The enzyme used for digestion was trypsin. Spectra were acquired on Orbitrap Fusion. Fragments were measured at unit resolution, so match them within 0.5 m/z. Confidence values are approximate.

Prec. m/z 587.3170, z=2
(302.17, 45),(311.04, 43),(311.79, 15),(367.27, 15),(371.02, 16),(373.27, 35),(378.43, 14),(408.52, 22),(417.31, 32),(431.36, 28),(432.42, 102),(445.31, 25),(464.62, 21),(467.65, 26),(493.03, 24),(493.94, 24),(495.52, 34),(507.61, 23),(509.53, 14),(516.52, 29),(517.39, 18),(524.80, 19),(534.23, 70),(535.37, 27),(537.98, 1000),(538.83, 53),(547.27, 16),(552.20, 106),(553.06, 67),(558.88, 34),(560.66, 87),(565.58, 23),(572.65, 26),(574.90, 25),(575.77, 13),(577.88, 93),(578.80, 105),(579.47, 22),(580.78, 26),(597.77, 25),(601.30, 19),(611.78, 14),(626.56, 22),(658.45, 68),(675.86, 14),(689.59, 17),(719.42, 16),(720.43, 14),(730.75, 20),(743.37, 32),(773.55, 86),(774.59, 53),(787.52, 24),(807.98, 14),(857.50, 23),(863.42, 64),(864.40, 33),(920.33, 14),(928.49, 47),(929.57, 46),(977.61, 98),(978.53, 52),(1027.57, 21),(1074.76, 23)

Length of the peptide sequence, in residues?
It contains 11 residues.

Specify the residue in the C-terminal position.
The residue is lysine (K).

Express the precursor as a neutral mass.
The expression (m/z − 1.00728) × 2 evaluates to 1172.619 Da.

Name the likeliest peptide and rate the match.
VPGFDQVNAVK (0.99)

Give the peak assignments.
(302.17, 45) [unassigned],(311.04, 43) [unassigned],(311.79, 15) [unassigned],(367.27, 15) [unassigned],(371.02, 16) [unassigned],(373.27, 35) [a4],(378.43, 14) [unassigned],(408.52, 22) [unassigned],(417.31, 32) [unassigned],(431.36, 28) [y4],(432.42, 102) [unassigned],(445.31, 25) [unassigned],(464.62, 21) [unassigned],(467.65, 26) [unassigned],(493.03, 24) [unassigned],(493.94, 24) [unassigned],(495.52, 34) [unassigned],(507.61, 23) [unassigned],(509.53, 14) [unassigned],(516.52, 29) [unassigned],(517.39, 18) [unassigned],(524.80, 19) [unassigned],(534.23, 70) [unassigned],(535.37, 27) [unassigned],(537.98, 1000) [y10^2],(538.83, 53) [unassigned],(547.27, 16) [unassigned],(552.20, 106) [unassigned],(553.06, 67) [unassigned],(558.88, 34) [unassigned],(560.66, 87) [unassigned],(565.58, 23) [unassigned],(572.65, 26) [unassigned],(574.90, 25) [unassigned],(575.77, 13) [unassigned],(577.88, 93) [unassigned],(578.80, 105) [unassigned],(579.47, 22) [unassigned],(580.78, 26) [unassigned],(597.77, 25) [unassigned],(601.30, 19) [unassigned],(611.78, 14) [unassigned],(626.56, 22) [unassigned],(658.45, 68) [y6],(675.86, 14) [unassigned],(689.59, 17) [unassigned],(719.42, 16) [unassigned],(720.43, 14) [unassigned],(730.75, 20) [unassigned],(743.37, 32) [b7],(773.55, 86) [y7],(774.59, 53) [y7+i],(787.52, 24) [unassigned],(807.98, 14) [unassigned],(857.50, 23) [b8],(863.42, 64) [unassigned],(864.40, 33) [unassigned],(920.33, 14) [unassigned],(928.49, 47) [b9],(929.57, 46) [unassigned],(977.61, 98) [y9],(978.53, 52) [y9+i],(1027.57, 21) [b10],(1074.76, 23) [unassigned]